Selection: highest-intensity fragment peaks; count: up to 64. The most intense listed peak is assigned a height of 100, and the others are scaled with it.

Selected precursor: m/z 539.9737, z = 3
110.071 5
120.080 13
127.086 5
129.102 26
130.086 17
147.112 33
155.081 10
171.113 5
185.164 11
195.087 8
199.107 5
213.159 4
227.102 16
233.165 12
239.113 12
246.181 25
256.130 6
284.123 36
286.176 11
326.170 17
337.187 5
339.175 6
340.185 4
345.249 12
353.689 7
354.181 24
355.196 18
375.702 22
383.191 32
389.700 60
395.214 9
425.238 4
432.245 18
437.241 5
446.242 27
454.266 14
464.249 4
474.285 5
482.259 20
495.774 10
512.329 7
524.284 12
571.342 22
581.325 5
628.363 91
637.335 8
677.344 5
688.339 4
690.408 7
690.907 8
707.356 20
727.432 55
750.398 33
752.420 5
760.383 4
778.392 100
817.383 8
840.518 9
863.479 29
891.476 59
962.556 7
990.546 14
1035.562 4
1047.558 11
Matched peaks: 110.071: H immonium, 127.086: internal GP-CO, 129.102: y1-H2O, 130.086: y1-NH3, 147.112: y1, 155.081: internal GP, 171.113: internal PT-CO, 185.164: internal LV-CO, 199.107: internal PT, 213.159: internal LV, 227.102: internal PE, 239.113: b2, 246.181: y2, 256.130: internal PTG, 284.123: internal GPE, 286.176: y5 2+, 326.170: internal PEV, 345.249: y3, 354.181: b7 2+, 383.191: internal VGPE, 389.700: b8 2+, 395.214: b3, 425.238: internal PEVV, 446.242: b9 2+, 474.285: y4, 495.774: b10 2+, 524.284: b11 2+, 571.342: y5, 628.363: y6, 637.335: b13 2+, 707.356: b7, 727.432: y7, 750.398: a8, 760.383: b8-H2O, 778.392: b8, 840.518: y8, 863.479: a9, 891.476: b9, 990.546: b10, 1047.558: b11
Sequences that fit:
1. THRPTGGALVGPEVVK: 99%
Monoisotopic mass: 1616.8998 Da; Precursor error: -0.4 ppm; Intensity explained: 81%; Cleavages seen: 11 of 15; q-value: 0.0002; Measured neutral mass: 1616.899 Da; Order taken from the database: T1-H2, P4-G7

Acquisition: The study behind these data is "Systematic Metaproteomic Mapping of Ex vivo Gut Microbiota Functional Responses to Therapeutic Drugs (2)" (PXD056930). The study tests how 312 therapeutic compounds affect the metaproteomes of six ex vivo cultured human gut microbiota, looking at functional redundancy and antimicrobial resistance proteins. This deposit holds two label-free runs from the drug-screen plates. Sample details: organism: human gut metagenome; material: feces (ex vivo cultured gut microbiota). The digestion used trypsin. The spectra come from Orbitrap Exploris 480, and fragmentation was by HCD.